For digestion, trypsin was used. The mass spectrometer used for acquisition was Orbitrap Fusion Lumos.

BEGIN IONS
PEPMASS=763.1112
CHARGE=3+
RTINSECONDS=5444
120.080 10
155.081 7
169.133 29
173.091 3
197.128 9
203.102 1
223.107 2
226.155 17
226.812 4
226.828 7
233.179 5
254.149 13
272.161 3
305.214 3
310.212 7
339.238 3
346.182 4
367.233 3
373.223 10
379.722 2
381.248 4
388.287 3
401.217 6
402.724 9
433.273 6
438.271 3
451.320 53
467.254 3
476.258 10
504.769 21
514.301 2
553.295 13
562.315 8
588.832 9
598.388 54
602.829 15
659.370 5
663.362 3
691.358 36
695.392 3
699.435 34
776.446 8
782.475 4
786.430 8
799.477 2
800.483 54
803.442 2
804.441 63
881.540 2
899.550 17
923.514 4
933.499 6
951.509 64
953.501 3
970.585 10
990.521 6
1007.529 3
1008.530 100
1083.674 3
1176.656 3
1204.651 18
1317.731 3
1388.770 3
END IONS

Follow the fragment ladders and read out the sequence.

The precursor appears at m/z 763.1112 with charge 3+; its neutral mass is 2286.312 Da.

y ions, from the C-terminus, starting at water plus a proton (19.018):
y1 451.320: +432.302 = K(+304.21)
y2 598.388: +147.068 = F
y3 699.435: +101.047 = T
y4 800.483: +101.048 = T
y5 899.550: +99.067 = V
y6 970.585: +71.035 = A
y7 1083.674: +113.089 = L/I
Gap from the last y ion to MH+: 1203.65 = residues left unassigned

From the N-terminus, the b series, with one proton (1.007) as its origin:
b1 433.273: +432.266 = Q with the terminal +304.21
b2 562.315: +129.042 = E
b3 691.358: +129.043 = E
b4 804.441: +113.083 = L/I
b5 951.509: +147.068 = F
b6 1008.530: +57.021 = G
b8 1204.651: +196.121 = a mass that would fit P + V
b9 1317.731: +113.080 = L/I
b10 1388.770: +71.039 = A

So far the sequence reads [TMTpro]-QEELFG(196.121 Da)LAVTTFK[TMTpro], with masses in place of the unread parts. I and L are not distinguished.

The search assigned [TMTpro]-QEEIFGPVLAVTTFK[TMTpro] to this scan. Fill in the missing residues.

- PV: calculated 196.121, observed 196.121
Total: 2286.312 Da calculated, 2286.312 Da from the precursor.

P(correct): 99%
Peak assignments: b6 at 1008.530; b5 at 951.509; b4 at 804.441; y2 at 598.388; y4 at 800.483; y1 at 451.320; b3 at 691.358; y3 at 699.435; int. PV-CO at 169.133; b8 at 1204.651; y5 at 899.550; int. GPV at 254.149; imm(F) at 120.080; y6 at 970.585; int. PV at 197.128; b4-H2O at 786.430; b2 at 562.315; a4 at 776.446; int. PVL at 310.212; int. GP at 155.081; b5-H2O at 933.499; b1 at 433.273; b6-H2O at 990.521; int. FGPV at 401.217; int. PVLA at 381.248; a5 at 923.514; y4-H2O at 782.475; b9 at 1317.731; int. GPVL at 367.233; whole tag at 305.214; a8 at 1176.656; y7 at 1083.674; a3 at 663.362; b10 at 1388.770; int. AVT at 272.161; y5-H2O at 881.540; int. TT at 203.102